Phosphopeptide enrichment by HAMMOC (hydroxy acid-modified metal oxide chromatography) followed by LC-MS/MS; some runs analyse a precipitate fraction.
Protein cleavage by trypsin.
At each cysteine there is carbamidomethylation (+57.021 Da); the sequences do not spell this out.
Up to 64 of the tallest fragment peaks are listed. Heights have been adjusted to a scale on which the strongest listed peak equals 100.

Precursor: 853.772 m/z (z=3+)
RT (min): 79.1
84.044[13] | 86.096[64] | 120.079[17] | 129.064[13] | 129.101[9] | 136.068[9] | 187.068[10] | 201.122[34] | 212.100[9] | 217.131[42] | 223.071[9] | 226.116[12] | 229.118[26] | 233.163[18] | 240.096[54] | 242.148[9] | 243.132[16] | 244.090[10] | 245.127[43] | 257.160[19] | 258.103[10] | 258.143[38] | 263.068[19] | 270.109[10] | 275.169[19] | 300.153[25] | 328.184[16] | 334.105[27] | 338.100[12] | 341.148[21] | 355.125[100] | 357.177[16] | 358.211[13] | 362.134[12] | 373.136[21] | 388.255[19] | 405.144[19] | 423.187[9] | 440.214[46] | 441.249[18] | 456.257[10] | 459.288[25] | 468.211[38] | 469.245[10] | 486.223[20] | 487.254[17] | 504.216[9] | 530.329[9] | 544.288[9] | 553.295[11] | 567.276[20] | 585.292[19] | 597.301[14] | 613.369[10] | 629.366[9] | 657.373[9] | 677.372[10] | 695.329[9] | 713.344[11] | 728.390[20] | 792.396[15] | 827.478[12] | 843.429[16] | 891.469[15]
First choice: EQDLVQPFIEGLADIVDM(ox)AAIQK
Estimated probability: 99%
Also possible: -
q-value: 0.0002 | Neutral mass: 2558.294 Da
Explained peaks:
* 275.169 = y2
* 388.255 = y3
* 459.288 = y4
* 530.329 = y5
* 677.372 = y6
* 792.396 = y7
* 891.469 = y8
* 258.103 = b2
* 373.136 = b3
* 486.223 = b4
* 585.292 = b5
* 713.344 = b6
* 129.101 = y1-H2O
* 258.143 = y2-NH3
* 257.160 = y5-NH3^2
* 613.369 = y6-CH4SO
* 728.390 = y7-CH4SO
* 240.096 = b2-H2O
* 355.125 = b3-H2O
* 468.211 = b4-H2O
* 567.276 = b5-H2O
* 695.329 = b6-H2O
* 187.068 = internal EG
* 201.122 = internal DL-CO
* 217.131 = internal PF-CO
* 226.116 = internal QP
* 229.118 = internal DL
* 242.148 = internal IQ
* 243.132 = internal IE
* 244.090 = internal QD
* 245.127 = internal PF
* 263.068 = internal DM(ox)
* 300.153 = internal IEG
* 328.184 = internal DLV
* 334.105 = internal DM(ox)A
* 357.177 = internal QDL
* 358.211 = internal PFI
* 362.134 = internal VDM(ox)
* 405.144 = internal DM(ox)AA
* 487.254 = internal PFIE
* 84.044 = imm(E-H2O)
* 86.096 = imm(L/I)
* 120.079 = imm(F)